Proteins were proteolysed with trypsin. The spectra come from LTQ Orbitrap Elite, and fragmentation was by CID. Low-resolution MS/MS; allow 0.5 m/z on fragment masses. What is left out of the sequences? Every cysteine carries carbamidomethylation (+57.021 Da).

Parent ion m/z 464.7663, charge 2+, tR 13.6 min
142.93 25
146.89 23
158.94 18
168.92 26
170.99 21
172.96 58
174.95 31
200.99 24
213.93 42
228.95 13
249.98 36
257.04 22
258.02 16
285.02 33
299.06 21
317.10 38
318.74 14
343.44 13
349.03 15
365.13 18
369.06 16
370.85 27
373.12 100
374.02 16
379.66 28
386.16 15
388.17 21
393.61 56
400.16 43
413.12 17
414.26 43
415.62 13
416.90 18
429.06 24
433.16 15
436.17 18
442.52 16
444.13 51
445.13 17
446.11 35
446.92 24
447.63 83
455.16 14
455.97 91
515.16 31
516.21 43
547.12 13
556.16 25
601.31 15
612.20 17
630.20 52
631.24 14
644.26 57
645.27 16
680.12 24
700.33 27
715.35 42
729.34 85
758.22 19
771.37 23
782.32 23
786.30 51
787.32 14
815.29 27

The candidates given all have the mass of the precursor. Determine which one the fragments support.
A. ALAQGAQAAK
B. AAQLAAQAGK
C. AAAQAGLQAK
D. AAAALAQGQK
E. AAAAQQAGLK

Answer: E, AAAAQQAGLK. Matched b and y ions: 5 for A, 7 for B, 10 for C, 10 for D and 15 for E.

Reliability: almost certain
What each peak is:
| m/z | ion |
|---|---|
| 455.97 | prec-H2O++ |
| 644.26 | y6 |
| 393.61 | y8++ |
| 786.30 | y8 |
| 516.21 | y5 |
| 213.93 | b3 |
| 715.35 | y7 |
| 317.10 | y3 |
| 285.02 | b4 |
| 142.93 | b2 |
| 782.32 | b9 |
| 146.89 | y1 |
| 257.04 | a4 |
| 299.06 | y3-H2O |
| 388.17 | y4 |
| 413.12 | b5 |
| 612.20 | b7 |
| 645.27 | y6 isotope |
| 787.32 | y8 isotope |